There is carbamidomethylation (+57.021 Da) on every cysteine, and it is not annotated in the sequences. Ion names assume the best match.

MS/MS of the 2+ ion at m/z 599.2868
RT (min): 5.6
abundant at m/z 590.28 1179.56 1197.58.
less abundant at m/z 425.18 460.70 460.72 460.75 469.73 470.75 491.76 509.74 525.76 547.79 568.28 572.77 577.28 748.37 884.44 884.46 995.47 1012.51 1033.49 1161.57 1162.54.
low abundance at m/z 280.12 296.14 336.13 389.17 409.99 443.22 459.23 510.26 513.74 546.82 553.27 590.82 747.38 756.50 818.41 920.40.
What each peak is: b5 at 590.28 | y6-NH3++ at 296.14
Candidates, best first:
1. LEYPSSASSEK	60%

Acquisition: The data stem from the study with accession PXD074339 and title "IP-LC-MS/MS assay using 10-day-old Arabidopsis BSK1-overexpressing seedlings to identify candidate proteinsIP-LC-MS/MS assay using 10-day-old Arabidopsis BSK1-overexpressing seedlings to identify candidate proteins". Taxon: Arabidopsis thaliana. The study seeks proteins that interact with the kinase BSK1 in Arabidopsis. Sample conditions: material: seedlings; time: 10 days; extract: anti-GFP immunoprecipitation. Digestion: trypsin. Instrument: timsTOF Pro, CID.